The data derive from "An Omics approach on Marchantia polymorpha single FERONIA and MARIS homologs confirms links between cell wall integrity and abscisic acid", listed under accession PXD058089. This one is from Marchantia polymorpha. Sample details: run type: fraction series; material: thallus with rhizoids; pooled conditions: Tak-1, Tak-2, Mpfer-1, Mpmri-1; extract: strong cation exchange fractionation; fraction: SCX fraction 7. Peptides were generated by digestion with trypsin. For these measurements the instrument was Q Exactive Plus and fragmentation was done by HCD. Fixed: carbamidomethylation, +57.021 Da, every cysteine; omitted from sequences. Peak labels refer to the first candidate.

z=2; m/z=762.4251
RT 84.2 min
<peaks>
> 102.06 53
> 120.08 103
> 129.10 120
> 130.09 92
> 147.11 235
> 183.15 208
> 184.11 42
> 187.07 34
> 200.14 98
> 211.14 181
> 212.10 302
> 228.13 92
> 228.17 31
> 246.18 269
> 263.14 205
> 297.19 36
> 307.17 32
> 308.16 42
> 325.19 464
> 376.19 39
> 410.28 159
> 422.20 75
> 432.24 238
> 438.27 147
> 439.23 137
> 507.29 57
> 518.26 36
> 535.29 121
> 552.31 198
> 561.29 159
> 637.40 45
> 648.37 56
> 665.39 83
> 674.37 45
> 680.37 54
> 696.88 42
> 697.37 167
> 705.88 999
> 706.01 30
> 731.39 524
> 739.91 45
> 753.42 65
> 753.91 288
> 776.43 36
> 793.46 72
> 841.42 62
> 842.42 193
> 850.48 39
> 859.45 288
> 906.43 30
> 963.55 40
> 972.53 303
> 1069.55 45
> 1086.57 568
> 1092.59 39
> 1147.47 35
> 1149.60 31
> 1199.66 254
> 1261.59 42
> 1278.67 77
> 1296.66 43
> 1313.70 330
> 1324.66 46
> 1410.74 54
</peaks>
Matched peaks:
102.06  immonium E
129.10  y1-H2O+
130.09  y1-NH3+
147.11  y1+
183.15  a2+
184.11  int(PN-CO)
187.07  int(EG)
200.14  int(NL-CO)
211.14  b2+
212.10  int(PN)
228.13  int(NL)
228.17  y2-H2O+
246.18  y2+
297.19  a3+
307.17  b3-H2O+
308.16  b3-NH3+
325.19  b3+
410.28  a4+
432.24  y4+
438.27  b4+
439.23  int(PNLN)
535.29  b5-NH3+
552.31  b5+
561.29  y5+
637.40  a6+
648.37  b6-NH3+
665.39  b6+
674.37  y6+
680.37  int(PNLNLQ)
696.88  y13-H2O++
697.37  y13-NH3++
705.88  y13++
731.39  y7+
753.42  precursor-H2O++
753.91  precursor-NH3++
776.43  b7-NH3+
793.46  b7+
842.42  y8-NH3+
850.48  b8+
859.45  y8+
963.55  b9+
972.53  y9+
1069.55  y10-NH3+
1086.57  y10+
1092.59  b10+
1199.66  y11+
1278.67  b12+
1296.66  y12-NH3+
1313.70  y12+
1410.74  y13+
What it could be:
* LPNLNLQGLEGEVK	near certain, 99%
Precursor error: +0.1 ppm
Explained intensity: 91%
Cleavages seen: 12 of 13
Order taken from the database: G11-E12